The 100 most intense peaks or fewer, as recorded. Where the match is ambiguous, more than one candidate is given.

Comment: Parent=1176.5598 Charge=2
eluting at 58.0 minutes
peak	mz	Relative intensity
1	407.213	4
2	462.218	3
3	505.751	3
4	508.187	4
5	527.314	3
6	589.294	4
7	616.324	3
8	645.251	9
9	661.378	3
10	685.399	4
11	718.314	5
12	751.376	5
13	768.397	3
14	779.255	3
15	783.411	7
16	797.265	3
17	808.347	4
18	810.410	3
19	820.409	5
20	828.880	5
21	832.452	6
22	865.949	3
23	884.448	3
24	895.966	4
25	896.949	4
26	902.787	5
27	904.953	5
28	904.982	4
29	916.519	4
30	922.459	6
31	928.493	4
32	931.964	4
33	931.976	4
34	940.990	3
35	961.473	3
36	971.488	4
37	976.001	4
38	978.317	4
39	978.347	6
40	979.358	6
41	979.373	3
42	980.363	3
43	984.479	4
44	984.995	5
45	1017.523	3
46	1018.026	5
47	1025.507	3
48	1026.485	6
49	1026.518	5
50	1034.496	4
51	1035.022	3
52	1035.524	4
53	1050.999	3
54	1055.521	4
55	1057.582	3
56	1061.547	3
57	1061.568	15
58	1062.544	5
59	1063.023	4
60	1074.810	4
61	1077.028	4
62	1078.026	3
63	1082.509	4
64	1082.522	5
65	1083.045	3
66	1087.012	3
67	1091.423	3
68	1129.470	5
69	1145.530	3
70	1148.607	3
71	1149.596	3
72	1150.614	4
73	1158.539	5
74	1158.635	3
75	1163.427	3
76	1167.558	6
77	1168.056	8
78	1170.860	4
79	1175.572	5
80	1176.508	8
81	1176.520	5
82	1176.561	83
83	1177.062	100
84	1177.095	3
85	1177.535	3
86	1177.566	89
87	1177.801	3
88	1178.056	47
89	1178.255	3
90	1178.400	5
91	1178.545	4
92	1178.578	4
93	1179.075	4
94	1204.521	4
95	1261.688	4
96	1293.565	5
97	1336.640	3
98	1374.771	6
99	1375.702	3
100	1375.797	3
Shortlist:
- STGKPTLYNVSLIMSDTASTCY	0.40
Measured neutral mass: 2351.105 Da
Explained peaks: y6 645.251; y9 +MSD 978.347; y10 +I 1091.423; y11 +L 1204.521; y20 2+ 1082.522; b7 685.399; b10 +YNV 1061.568; b11 +S 1148.607; b12 +L 1261.688; b13 +I 1374.771; b17 2+ 904.953; b20 2+ +AST 1034.496; b17-H2O 2+ 895.966; b18-NH3 2+ 931.964; b20-H2O 2+ 1025.507; b21-H2O 2+ 1077.028; prec-H2O 2+ 1167.558; prec 2+ 1176.561; internal PTLYN 589.294; y9 isotope 979.358; y9 2nd isotope 980.363; prec-H2O 2+ isotope 1168.056; prec 2+ isotope 1177.062; prec 2+ 2nd isotope 1177.566

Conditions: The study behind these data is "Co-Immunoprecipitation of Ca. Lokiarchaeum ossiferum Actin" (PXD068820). Organism: Candidatus Lokiarchaeum ossiferum. Experimental condition: material: formaldehyde-crosslinked cell lysate; treatment: anti-Lokiactin antibody pull-down; extract: immunoprecipitation, on-bead digest. Protease: trypsin. The instrument in this experiment was timsTOF HT.